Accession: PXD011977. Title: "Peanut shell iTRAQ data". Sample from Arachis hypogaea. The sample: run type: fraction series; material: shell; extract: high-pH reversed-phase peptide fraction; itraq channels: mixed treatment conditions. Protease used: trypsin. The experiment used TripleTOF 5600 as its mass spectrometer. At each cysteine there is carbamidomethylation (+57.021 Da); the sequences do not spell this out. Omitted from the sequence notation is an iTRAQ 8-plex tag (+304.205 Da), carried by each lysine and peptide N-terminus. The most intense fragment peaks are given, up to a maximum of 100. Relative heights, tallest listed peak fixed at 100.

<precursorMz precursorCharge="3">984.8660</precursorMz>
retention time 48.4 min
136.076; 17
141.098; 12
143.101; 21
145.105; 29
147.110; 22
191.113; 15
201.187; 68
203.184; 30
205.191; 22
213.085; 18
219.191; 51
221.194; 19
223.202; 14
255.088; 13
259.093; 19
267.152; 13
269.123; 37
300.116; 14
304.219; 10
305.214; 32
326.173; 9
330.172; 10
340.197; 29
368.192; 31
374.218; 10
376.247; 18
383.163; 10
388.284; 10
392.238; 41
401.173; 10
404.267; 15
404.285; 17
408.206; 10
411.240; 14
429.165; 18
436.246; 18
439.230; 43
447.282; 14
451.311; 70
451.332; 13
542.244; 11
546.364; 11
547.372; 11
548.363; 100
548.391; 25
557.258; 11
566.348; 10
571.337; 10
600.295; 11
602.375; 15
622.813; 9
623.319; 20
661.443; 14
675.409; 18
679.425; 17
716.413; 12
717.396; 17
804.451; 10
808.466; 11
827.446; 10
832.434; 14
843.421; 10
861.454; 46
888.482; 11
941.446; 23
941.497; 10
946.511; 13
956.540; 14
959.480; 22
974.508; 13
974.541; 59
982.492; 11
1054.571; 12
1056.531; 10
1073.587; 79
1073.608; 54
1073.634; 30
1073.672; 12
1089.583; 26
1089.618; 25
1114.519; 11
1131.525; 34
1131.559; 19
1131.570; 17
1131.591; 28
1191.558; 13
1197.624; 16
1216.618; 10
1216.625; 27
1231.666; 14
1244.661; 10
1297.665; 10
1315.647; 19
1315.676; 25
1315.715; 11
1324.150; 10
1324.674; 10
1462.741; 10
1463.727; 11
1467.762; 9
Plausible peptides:
1. SPNDIGADGIAFFIAAPDSQIPK (confidence 90%)
Modified residues: only the fixed ones | Chemical formula: C120[13C]14H210N32[15N]2O40 | Precursor error: -3.1 ppm | Intensity explained: 22% | Bond coverage: 9 of 22 | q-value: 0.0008 | Source protein: Mannose/glucose-binding lectin (B4UWC8) | Protein's organism: Arachis hypogaea | Observed mass: 2951.576 Da | Order not shown by the fragments: P2-G6, A7-G9, F13-Q20
Marked peaks:
- 300.116: int PDS
- 305.214: intact tag
- 392.238: b1
- 451.311: y1
- 548.363: y2
- 571.337: y8-H2O(2+)
- 661.443: y3
- 888.482: b6
- 941.497: b7-H2O
- 974.541: y6-NH3
- 1056.531: b8-H2O
- 1114.519: b9-NH3
- 1131.559: b9
- 1244.661: b10
- 1297.665: b11-H2O
- 1315.676: b11
- 1462.741: b12